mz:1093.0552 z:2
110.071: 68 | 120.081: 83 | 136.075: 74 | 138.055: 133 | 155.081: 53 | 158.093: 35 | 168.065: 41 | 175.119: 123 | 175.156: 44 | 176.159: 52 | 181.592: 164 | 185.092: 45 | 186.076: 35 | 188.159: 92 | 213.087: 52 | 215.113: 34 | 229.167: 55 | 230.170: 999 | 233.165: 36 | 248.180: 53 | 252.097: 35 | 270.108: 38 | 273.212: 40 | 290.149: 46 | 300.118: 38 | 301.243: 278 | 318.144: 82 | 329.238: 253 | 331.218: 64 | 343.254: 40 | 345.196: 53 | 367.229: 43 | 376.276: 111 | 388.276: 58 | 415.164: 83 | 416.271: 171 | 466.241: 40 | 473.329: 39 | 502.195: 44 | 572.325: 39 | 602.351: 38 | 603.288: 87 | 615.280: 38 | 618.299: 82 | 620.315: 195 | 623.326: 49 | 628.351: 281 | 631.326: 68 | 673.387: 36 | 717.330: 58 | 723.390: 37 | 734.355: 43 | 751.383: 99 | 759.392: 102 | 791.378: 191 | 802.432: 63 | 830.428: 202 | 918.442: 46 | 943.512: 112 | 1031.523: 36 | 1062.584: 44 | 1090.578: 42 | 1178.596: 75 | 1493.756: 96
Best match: [+229.1629]-VSPDMAIFITM[+15.9949]NPGYAGR (confidence 0.99)
Chemical formula: C94[13C]4H154N23[15N]O28S2
Precursor error: +2.2 ppm
Explained intensity: 64%
Backbone bonds with an ion: 11 of 17
Peak annotations: 120.081 is imm F | 136.075 is imm Y | 158.093 is y1-NH3 | 175.119 is y1 | 215.113 is y2-NH3 | 230.170 is tag ion | 300.118 is int. SPD | 301.243 is a1 | 318.144 is int. PGY | 329.238 is b1 | 388.276 is a2 | 415.164 is int. PDMA | 416.271 is b2 | 466.241 is y4 | 603.288 is y6-NH3 | 620.315 is y6 | 628.351 is b4 | 717.330 is y7-NH3 | 734.355 is y7 | 759.392 is b5 | 802.432 is a6 | 830.428 is b6 | 918.442 is y9-CH4SO | 943.512 is b7 | 1031.523 is y10-CH4SO | 1062.584 is a8 | 1090.578 is b8 | 1178.596 is y11-CH4SO | 1493.756 is y14-CH4SO

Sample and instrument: Sample: Sus scrofa domesticus. Sample details: material: lung tissue; tmt mix: control and hydrogen sulfide inhalation lung samples; fraction: fraction 4. Proteins were digested with trypsin. MS instrument: Orbitrap Fusion Lumos | fragmentation: HCD.